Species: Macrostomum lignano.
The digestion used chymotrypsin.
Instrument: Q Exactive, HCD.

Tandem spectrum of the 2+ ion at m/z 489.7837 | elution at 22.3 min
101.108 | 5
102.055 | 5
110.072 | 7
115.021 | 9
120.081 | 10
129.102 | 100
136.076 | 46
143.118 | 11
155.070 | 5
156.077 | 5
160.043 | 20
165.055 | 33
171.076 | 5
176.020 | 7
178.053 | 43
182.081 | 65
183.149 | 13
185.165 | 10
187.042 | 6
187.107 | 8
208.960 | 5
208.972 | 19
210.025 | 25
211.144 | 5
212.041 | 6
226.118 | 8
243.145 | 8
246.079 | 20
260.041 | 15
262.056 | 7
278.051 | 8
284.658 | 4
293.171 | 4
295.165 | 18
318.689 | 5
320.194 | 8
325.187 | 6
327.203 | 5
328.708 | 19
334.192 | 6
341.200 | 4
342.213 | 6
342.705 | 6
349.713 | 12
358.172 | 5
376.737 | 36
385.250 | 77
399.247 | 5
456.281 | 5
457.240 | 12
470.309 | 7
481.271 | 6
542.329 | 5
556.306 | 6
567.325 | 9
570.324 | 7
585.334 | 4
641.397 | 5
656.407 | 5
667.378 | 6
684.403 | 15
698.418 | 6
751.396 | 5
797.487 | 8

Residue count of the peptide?
Peptide length = 8 residues.

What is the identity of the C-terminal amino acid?
Tyrosine [Y].

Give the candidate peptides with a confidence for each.
KVNKDVLY
Confidence: 99%

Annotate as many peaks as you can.
182.081 -> y1, 295.165 -> y2, 751.396 -> y6, 342.213 -> b3, 470.309 -> b4, 585.334 -> b5, 293.171 -> b5 2+, 684.403 -> b6, 342.705 -> b6 2+, 797.487 -> b7, 399.247 -> b7 2+, 211.144 -> b2-NH3, 325.187 -> b3-NH3, 567.325 -> b5-H2O, 284.658 -> b5-NH3 2+, 667.378 -> b6-NH3, 334.192 -> b6-NH3 2+, 101.108 -> a1, 656.407 -> a6, 481.271 -> precursor-NH3 2+, 358.172 -> internal NKD, 456.281 -> internal KDVL, 457.240 -> internal VNKD, 136.076 -> immonium Y

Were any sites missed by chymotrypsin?
Number missed: 1, directly after L7.

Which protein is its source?
VWFD domain-containing protein (A0A1I8H5S9), residues 1351 to 1358; the same sequence is also encoded elsewhere (other genes: 3).

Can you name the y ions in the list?
y1, y2 and y6.

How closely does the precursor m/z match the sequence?
That is an error of -1.8 ppm, since the calculated m/z is 489.7846.